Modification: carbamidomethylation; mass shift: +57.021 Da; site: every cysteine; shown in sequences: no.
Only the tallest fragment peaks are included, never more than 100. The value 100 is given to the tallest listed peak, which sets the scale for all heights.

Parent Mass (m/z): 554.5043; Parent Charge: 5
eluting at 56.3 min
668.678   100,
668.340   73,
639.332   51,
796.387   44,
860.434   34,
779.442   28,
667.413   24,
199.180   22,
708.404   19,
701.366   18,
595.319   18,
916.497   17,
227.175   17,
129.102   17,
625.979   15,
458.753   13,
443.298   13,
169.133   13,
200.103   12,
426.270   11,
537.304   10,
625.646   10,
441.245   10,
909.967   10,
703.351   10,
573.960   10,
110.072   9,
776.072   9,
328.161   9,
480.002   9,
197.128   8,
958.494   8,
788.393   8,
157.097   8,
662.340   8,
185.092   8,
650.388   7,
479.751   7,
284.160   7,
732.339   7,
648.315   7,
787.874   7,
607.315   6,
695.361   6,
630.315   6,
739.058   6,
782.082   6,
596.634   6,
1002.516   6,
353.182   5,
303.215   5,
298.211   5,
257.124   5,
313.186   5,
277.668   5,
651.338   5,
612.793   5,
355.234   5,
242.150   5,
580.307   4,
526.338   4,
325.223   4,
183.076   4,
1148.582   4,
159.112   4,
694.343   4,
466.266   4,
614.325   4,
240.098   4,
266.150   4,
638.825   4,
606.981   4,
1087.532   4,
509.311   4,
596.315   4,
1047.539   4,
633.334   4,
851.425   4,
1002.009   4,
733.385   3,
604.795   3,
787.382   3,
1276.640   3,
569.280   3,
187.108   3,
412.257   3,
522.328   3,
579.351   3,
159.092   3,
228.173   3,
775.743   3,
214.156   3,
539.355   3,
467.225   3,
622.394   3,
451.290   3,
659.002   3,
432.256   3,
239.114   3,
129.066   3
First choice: LLAQQLVSPVKWEQTMHAIYERK (prob. 0.99)
Formula: C126H202N34O34S
Monoisotopic mass: 2767.4843 Da
Precursor error: +0.3 ppm
Intensity explained: 78%
Bond coverage: 20 of 22
Precursor neutral mass: 2767.485 Da
Matched peaks:
303.215 y2
432.256 y3
595.319 y4
708.404 y5
779.442 y6
916.497 y7
458.753 y7++
1047.539 y8
1148.582 y9
1276.640 y10
638.825 y10++
703.351 y11++
796.387 y12++
860.434 y13++
573.960 y13+++
909.967 y14++
606.981 y14+++
958.494 y15++
639.332 y15+++
1002.009 y16++
668.340 y16+++
701.366 y17+++
739.058 y18+++
227.175 b2
298.211 b3
426.270 b4
667.413 b6
129.102 y1-H2O
630.315 y10-NH3++
694.343 y11-H2O++
787.382 y12-H2O++
787.874 y12-NH3++
851.425 y13-H2O++
537.304 b5-NH3
650.388 b6-NH3
199.180 a2
157.097 internal SP-CO
159.112 internal VS-CO
169.133 internal PV-CO
185.092 internal SP
187.108 internal VS
197.128 internal PV
200.103 internal AQ
214.156 internal QL-CO
242.150 internal QL
257.124 internal QQ
266.150 internal VSP-H2O
284.160 internal VSP
313.186 internal LAQ
325.223 internal PVK
328.161 internal AQQ
412.257 internal SPVK
441.245 internal LAQQ
110.072 Imm-H
159.092 Imm-W
607.315 y14+++ iso1
668.678 y16+++ iso1
1002.516 y16++ iso1

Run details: Sample source (organism): Homo sapiens. Enzyme used for proteolysis: trypsin. Fragmentation was done with HCD.